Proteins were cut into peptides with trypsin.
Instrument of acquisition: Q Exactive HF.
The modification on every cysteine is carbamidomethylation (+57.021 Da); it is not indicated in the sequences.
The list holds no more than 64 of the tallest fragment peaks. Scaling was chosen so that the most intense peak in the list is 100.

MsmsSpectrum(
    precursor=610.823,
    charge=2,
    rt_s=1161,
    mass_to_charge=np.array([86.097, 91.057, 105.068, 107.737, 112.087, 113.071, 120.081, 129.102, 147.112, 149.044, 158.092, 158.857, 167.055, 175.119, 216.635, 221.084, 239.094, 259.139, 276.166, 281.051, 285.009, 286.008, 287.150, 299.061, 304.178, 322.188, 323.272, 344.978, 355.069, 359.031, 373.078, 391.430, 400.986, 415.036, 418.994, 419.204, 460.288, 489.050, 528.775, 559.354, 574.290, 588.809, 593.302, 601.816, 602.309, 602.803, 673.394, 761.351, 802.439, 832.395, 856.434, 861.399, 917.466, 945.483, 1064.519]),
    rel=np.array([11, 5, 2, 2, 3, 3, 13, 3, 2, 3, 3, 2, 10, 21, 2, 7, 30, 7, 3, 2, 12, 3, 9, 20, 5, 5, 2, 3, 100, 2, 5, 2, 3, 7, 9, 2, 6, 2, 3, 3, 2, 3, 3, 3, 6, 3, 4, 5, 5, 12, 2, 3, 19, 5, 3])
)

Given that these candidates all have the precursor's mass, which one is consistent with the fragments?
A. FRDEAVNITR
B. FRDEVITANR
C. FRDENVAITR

Answer: C
b and y ions matched to peaks: 9 for A, 6 for B and 12 for C.

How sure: confident, 99%
Peak identities:
y1 175.119
y8 917.466
immonium F 120.081
b7 832.395
immonium L/I 86.097
b2-NH3 287.150
y2-NH3 259.139
precursor-NH3++ 602.309
y4 460.288
y7 802.439
b8 945.483
b6 761.351
b2 304.178
y6 673.394
precursor-H2O++ 601.816
y1-NH3 158.092
y2 276.166
y9-NH3++ 528.775
immonium R-NH3 112.087
y5 559.354
b3 419.204